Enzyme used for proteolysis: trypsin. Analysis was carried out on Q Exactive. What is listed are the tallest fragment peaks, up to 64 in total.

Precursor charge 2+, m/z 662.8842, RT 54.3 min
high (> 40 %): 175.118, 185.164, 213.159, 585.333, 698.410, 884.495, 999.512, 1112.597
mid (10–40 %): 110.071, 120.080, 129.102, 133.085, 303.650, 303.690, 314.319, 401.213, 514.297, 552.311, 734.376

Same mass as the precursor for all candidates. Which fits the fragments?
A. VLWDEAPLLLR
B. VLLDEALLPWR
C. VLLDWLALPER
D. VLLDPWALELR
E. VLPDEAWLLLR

Candidate C.

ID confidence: 99%
Fragment assignments: y1 175.118, y3 401.213, y4 514.297, y5 585.333, y6 698.410, y7 884.495, y8 999.512, y9 1112.597, b2 213.159, a2 185.164